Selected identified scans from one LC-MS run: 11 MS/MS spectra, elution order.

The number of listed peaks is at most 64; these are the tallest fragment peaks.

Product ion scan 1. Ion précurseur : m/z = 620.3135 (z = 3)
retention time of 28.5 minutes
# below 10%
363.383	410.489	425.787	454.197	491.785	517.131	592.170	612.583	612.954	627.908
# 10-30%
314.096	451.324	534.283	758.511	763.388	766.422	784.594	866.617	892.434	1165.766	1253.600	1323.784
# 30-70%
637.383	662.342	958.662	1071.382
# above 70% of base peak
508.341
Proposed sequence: (tmtpro)-DGGQTESNEEGK(tmtpro)
Confidence in the match: 0.99
Formula: C63[13C]14H125N17[15N]4O31
Precursor mass error: -0.8 ppm
Backbone bonds with an ion: 8 of 11
Order not fixed by the main ion series: D1-G3, S7-N8
Peak annotations:
y1	451.324
y2	508.341
y3	637.383
y4	766.422
b3	534.283
b4	662.342
b5	763.388
b6	892.434

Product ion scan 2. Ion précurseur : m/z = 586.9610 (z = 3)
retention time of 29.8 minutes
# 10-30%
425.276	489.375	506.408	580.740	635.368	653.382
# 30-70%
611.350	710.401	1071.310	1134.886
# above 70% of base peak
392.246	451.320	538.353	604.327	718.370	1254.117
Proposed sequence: (tmtpro)-SPDNEDSGDSK(tmtpro)
Confidence in the match: 0.99
Formula: C59[13C]14H117N15[15N]4O30
Precursor mass error: +2.7 ppm
Backbone bonds with an ion: 7 of 10
Order not fixed by the main ion series: P2-D3, E5-S7
Peak annotations:
y1	451.320
y2	538.353
y3	653.382
y4	710.401
b1	392.246
b3	604.327
b4	718.370
y3-H2O	635.368

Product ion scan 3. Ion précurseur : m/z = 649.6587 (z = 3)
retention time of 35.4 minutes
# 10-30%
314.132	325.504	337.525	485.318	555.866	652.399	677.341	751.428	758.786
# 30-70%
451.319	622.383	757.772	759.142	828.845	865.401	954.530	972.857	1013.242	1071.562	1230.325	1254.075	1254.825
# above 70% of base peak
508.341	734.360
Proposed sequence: (tmtpro)-EENGMETTENGK(tmtpro)
Confidence in the match: 0.99
Formula: C67[13C]14H133N17[15N]4O31S
Precursor mass error: -0.3 ppm
Backbone bonds with an ion: 7 of 11
Order not fixed by the main ion series: E1-N3, E6-T8
Peak annotations:
y1	451.319
y2	508.341
y3	622.383
y4	751.428
b3	677.341
b4	734.360
b5	865.401

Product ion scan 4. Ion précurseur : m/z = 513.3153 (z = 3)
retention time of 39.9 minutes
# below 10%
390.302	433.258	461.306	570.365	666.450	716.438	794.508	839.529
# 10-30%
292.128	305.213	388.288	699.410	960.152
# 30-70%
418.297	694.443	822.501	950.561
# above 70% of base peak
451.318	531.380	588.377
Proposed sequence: (tmtpro)-LLYQQHK(tmtpro)
Confidence in the match: 0.99
Formula: C59[13C]14H118N14[15N]4O17
Precursor mass error: -2.1 ppm
Backbone bonds with an ion: 6 of 6
Order not fixed by the main ion series: none
Peak annotations:
y1	451.318
y2	588.377
y3	716.438
b1	418.297
b2	531.380
b3	694.443
b4	822.501
b5	950.561
y2-H2O	570.365
y3-NH3	699.410
a1	390.302
a3	666.450
a4	794.508
int(YQ)	292.128
tag ion	305.213

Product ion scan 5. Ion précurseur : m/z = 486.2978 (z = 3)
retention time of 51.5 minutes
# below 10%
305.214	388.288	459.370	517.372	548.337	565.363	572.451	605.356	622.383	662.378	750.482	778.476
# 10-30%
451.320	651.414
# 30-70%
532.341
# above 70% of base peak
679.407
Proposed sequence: (tmtpro)-INFVGGNK(tmtpro)
Confidence in the match: 0.99
Formula: C54[13C]14H111N13[15N]4O17
Precursor mass error: +1.4 ppm
Backbone bonds with an ion: 6 of 7
Order not fixed by the main ion series: I1-N2
Peak annotations:
y1	451.320
y2	565.363
y3	622.383
b2	532.341
b3	679.407
b4	778.476
y2-NH3	548.337
y3-NH3	605.356
b3-NH3	662.378
a3	651.414
a4	750.482
tag ion	305.214

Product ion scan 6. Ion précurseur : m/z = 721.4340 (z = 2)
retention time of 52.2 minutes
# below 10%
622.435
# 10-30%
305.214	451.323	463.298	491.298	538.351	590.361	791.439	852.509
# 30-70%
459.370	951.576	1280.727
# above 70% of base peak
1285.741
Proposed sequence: (tmtpro)-WVSNISK(tmtpro)
Confidence in the match: 0.99
Formula: C54[13C]14H110N12[15N]4O17
Precursor mass error: -3.6 ppm
Backbone bonds with an ion: 5 of 6
Order not fixed by the main ion series: S3-N4
Peak annotations:
y1	451.323
y2	538.351
y5	852.509
y6	951.576
b1	491.298
b2	590.361
b4	791.439
a1	463.298
tag ion	305.214

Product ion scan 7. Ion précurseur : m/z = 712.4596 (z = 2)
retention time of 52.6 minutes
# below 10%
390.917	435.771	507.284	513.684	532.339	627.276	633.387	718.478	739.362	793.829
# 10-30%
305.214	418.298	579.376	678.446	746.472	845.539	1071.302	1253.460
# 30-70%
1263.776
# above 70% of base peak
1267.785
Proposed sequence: (tmtpro)-LNTLVQK(tmtpro)
Confidence in the match: 0.98
Formula: C52[13C]14H116N12[15N]4O17
Precursor mass error: -0.6 ppm
Backbone bonds with an ion: 5 of 6
Order not fixed by the main ion series: Q6-K7
Peak annotations:
y2	579.376
y3	678.446
b1	418.298
b2	532.339
b3	633.387
b4	746.472
b5	845.539
a4	718.478
tag ion	305.214

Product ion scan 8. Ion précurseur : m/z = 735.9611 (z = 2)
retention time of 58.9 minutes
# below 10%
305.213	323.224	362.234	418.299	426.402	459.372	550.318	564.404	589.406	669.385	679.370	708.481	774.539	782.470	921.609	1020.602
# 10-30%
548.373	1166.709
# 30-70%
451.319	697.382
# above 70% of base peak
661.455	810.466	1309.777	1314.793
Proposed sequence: (tmtpro)-GSTFLPLK(tmtpro)
Confidence in the match: 0.99
Formula: C57[13C]14H117N11[15N]4O17
Precursor mass error: -1.8 ppm
Backbone bonds with an ion: 6 of 7
Order not fixed by the main ion series: S2-T3
Peak annotations:
y1	451.319
y2	564.404
y3	661.455
y4	774.539
y5	921.609
b1	362.234
b3	550.318
b4	697.382
b5	810.466
b7	1020.602
b4-H2O	679.370
a4	669.385
a5	782.470
tag ion	305.213

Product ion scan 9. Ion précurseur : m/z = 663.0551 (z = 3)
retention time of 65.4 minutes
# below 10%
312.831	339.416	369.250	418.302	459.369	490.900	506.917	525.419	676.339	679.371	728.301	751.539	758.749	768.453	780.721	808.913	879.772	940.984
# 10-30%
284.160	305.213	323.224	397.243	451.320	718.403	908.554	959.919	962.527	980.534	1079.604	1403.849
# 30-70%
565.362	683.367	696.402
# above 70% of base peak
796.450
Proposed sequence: (tmtpro)-YSQIPSVLVMNK(tmtpro)
Confidence in the match: 0.99
Formula: C78[13C]14H153N17[15N]4O24S
Precursor mass error: -1.7 ppm
Backbone bonds with an ion: 7 of 11
Order not fixed by the main ion series: Y1-Q3, P5-S6, L8-V9
Peak annotations:
y1	451.320
y2	565.362
y3	696.402
y5	908.554
b3	683.367
b4	796.450
b6	980.534
b7	1079.604
y3-NH3	679.371
b6-H2O	962.527
a4	768.453
int(PSV)	284.160
int(IPSV)	397.243
tag ion	305.213

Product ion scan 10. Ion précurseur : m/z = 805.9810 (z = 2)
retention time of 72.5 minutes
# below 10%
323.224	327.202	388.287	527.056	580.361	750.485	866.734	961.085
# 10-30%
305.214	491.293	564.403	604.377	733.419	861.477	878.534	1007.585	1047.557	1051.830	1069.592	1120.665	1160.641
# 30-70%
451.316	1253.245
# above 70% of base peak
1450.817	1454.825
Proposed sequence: (tmtpro)-WIEQWIK(tmtpro)
Confidence in the match: 0.99
Formula: C66[13C]14H121N13[15N]4O17
Precursor mass error: -0.2 ppm
Backbone bonds with an ion: 6 of 6
Order not fixed by the main ion series: none
Peak annotations:
y1	451.316
y2	564.403
y3	750.485
y4	878.534
y5	1007.585
y6	1120.665
b1	491.293
b2	604.377
b3	733.419
b4	861.477
b5	1047.557
b6	1160.641
tag ion	305.214

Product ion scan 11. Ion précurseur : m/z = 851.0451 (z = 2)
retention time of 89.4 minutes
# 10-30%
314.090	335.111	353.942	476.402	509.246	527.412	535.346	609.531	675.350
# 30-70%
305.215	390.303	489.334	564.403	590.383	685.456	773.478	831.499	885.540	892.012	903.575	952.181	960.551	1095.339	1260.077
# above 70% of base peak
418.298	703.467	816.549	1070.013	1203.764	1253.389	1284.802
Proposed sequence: (tmtpro)-IATLISSFLK(tmtpro)
Confidence in the match: 0.99
Formula: C68[13C]14H139N13[15N]4O20
Precursor mass error: +1.4 ppm
Backbone bonds with an ion: 7 of 9
Order not fixed by the main ion series: S7-F8, L9-K10
Peak annotations:
y2	564.403
y5	885.540
b1	418.298
b2	489.334
b3	590.383
b4	703.467
b5	816.549
b6	903.575
b4-H2O	685.456
a1	390.303
tag ion	305.215

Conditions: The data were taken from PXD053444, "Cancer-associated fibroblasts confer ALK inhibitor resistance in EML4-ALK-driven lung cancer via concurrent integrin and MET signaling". The sample was sourced from Homo sapiens. Urea lysis, reduction/alkylation, Lys-C digestion, TMTpro 16-plex labelling, pooling, high-pH reversed-phase fractionation into 24 concatenated fractions; nanoLC C18 120-min gradient, Q Exactive HF-X, top-20 DDA. Recorded for this sample: run type: fraction series; extract: whole proteome (no phospho-enrichment); tmt channels: vehicle (DMSO) or ALK inhibitor (AL1), monoculture or coculture with fibroblasts, 4 replicates each; fraction: 02.